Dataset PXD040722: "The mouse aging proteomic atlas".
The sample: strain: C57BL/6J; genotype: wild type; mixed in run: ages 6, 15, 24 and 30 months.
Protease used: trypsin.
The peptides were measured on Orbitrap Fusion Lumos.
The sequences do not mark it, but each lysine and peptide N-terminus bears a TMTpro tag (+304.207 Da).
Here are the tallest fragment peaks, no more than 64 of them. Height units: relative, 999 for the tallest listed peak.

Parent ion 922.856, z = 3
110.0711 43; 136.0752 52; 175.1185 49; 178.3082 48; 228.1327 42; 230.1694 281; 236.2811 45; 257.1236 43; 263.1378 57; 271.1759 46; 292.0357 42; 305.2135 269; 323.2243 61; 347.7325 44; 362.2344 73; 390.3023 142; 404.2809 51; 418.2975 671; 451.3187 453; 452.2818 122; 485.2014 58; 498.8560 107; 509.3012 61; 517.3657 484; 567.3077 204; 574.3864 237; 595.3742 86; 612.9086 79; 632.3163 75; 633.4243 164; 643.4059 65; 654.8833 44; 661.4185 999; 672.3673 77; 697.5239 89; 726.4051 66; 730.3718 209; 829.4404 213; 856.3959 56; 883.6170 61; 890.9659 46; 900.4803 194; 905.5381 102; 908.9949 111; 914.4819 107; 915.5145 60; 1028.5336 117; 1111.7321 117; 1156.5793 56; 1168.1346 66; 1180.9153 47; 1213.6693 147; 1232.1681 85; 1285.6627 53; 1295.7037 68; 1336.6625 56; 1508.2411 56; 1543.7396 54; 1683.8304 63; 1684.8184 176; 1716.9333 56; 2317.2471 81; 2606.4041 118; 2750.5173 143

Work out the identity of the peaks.
661.4185 -> int DIK | 451.3187 -> y1 | 305.2135 -> whole tag | 829.4404 -> b4 | 730.3718 -> b3 | 567.3077 -> b2 | 900.4803 -> b5 | 452.2818 -> b1 | 1028.5336 -> b6 | 1111.7321 -> y4 | 498.8560 -> y3++ | 612.9086 -> y5++ | 883.6170 -> y2 | 136.0752 -> Imm-Y

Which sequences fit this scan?
FDYVAQQEQELDIKK (confident, 99%)